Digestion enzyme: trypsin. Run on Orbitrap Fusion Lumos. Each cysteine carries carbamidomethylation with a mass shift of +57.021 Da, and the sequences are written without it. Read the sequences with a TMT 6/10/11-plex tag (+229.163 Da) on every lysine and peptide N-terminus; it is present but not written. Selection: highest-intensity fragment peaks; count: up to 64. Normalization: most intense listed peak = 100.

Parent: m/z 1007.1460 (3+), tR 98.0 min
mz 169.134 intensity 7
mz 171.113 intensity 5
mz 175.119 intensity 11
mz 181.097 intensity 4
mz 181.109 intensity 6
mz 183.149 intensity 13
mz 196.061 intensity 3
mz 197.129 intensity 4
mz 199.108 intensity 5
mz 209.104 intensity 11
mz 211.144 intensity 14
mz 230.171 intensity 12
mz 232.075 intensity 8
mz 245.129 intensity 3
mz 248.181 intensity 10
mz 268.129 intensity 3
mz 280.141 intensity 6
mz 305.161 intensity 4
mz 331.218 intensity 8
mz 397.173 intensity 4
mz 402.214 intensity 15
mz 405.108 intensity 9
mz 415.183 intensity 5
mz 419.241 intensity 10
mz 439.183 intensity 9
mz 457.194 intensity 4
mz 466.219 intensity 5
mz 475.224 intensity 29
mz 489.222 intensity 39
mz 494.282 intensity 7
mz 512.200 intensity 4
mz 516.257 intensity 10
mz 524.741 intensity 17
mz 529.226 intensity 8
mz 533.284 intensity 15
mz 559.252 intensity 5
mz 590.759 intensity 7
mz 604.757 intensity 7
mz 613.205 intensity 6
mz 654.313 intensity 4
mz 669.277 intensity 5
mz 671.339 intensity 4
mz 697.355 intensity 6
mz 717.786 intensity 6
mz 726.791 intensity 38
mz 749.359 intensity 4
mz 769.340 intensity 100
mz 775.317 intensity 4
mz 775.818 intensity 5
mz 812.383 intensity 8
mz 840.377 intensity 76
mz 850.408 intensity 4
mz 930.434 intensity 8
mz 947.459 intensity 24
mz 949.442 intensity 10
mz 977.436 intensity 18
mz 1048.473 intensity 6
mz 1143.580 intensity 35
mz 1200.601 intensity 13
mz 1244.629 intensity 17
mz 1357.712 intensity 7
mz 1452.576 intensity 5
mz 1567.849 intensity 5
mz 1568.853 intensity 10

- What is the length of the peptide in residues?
  It contains 24 residues.

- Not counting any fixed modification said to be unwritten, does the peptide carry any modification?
  No, nothing to report.

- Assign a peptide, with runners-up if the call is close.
  TYCDAHACEDPLITPVPTSENPFR
Certainty: almost certain, 99%

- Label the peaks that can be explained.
  769.340 b4, 840.377 b5, 489.222 b6++, 726.791 b10++, 1143.580 y10, 947.459 y8, 977.436 b6, 524.741 b7++, 1244.629 y11, 402.214 y3-NH3, 533.284 y4, 211.144 int. PL, 183.149 int. PL-CO, 230.171 tag ion, 209.104 int. AH, 175.119 y1, 419.241 y3, 516.257 y4-NH3, 949.442 a6, 1568.853 y14 iso1, 405.108 int. CED, 529.226 int. PTSEN, 930.434 y8-NH3, 331.218 b1, 812.383 a5, 232.075 int. AC, 169.134 int. PV-CO, 604.757 b8++, 494.282 b2, 1357.712 y12, 1048.473 b7, 181.109 int. AH-CO, 717.786 b10-H2O++, 280.141 int. AHA, 1567.849 y14, 669.277 b9++, 199.108 int. TP, 775.818 b11++ iso1, 171.113 int. TP-CO, 415.183 int. PTSE, 1452.576 b10, 181.097 int. TP-H2O, 850.408 y7, 775.317 b11++, 749.359 y6, 197.129 int. PV, 654.313 b3, 305.161 y2-NH3, 245.129 int. PF